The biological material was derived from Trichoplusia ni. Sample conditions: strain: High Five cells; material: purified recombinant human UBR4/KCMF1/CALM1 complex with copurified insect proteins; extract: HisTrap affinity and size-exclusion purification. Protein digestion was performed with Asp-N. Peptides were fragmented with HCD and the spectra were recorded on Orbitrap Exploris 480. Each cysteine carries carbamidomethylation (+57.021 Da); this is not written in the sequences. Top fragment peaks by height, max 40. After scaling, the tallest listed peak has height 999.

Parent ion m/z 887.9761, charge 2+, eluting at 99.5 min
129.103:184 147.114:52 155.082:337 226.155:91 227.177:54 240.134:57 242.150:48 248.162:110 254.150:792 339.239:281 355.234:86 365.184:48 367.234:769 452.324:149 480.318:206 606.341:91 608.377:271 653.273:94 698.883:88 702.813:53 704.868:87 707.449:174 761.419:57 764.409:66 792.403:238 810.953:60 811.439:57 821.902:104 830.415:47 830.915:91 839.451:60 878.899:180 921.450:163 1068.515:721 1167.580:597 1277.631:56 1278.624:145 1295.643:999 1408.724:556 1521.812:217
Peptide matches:
1) PGVLIQVFEGERAMTK, probability 0.99
Chemical formula: C79H131N21O23S | Error: -4.0 ppm | Explained intensity: 91% | Cleavages seen: 13 of 15 | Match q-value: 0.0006 | Precursor neutral mass: 1773.938 Da | Specificity: one end was not made by the enzyme | Residues whose order the peaks leave open: G10-E11, R12-A13
Identified fragments: y1-H2O at 129.103; y1 at 147.114; b2 at 155.082; a3 at 226.155; internal LI at 227.177; internal IQ at 242.150; y2 at 248.162; b3 at 254.150; a4 at 339.239; internal LIQ at 355.234; b4 at 367.234; a5 at 452.324; b5 at 480.318; y5 at 606.341; b6 at 608.377; b13^2 at 698.883; y12^2 at 704.868; b7 at 707.449; y13^2 at 761.419; b14^2 at 764.409; y7 at 792.403; y14^2 at 810.953; y15^2 at 839.451; y8 at 921.450; y9 at 1068.515; y10 at 1167.580; y11-H2O at 1277.631; y11-NH3 at 1278.624; y11 at 1295.643; y12 at 1408.724; y13 at 1521.812